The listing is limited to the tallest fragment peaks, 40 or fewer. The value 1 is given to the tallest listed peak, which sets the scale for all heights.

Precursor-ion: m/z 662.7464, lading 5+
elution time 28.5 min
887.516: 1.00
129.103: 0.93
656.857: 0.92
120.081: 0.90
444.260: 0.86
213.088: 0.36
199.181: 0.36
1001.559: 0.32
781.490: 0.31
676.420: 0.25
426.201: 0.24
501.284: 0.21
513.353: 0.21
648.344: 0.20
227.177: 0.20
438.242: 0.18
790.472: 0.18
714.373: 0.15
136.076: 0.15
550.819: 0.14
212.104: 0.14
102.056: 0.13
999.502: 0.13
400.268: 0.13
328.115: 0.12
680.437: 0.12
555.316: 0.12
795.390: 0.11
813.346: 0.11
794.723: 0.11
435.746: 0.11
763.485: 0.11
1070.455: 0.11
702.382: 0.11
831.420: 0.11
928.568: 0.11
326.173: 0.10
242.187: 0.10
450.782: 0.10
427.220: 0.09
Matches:
1. VLKPLD(+14.02)TFEQYKGM(+15.99)TTDPDVNPNYIRPK: less likely, 25%
2. VLK(+14.02)PLDTFEQYKGM(+15.99)TTDPDVNPNYIRPK: less likely, 5%
Neutral mass: 3308.696 Da
Peaks accounted for (top candidate): 400.268 is y3 | 513.353 is y4 | 676.420 is y5 | 790.472 is y6 | 887.516 is y7 | 444.260 is y7 2+ | 1001.559 is y8 | 501.284 is y8 2+ | 550.819 is y9 2+ | 656.857 is y11 2+ | 438.242 is y11 3+ | 714.373 is y12 2+ | 794.723 is y20 3+ | 680.437 is b6 | 781.490 is b7 | 928.568 is b8 | 999.502 is b17 2+ | 129.103 is y1-H2O | 435.746 is y7-NH3 2+ | 648.344 is y11-NH3 2+ | 763.485 is b7-H2O | 212.104 is internal-NP | 213.088 is internal-DP | 242.187 is internal-LK | 328.115 is internal-DPD | 426.201 is internal-PDVN | 102.056 is immonium E | 120.081 is immonium F | 136.076 is immonium Y

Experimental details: Sample organism: Desulfofundulus sp. TPOSR. Conditions of this sample: strain: TPOSR (DSM 110707); genome: GCF_011393055.1; material: cells; treatment: lactate (20 mM) as electron donor; time: mid-exponential phase. The sample was digested using trypsin. Peptides were fragmented with HCD and the spectra were recorded on Orbitrap Exploris 480.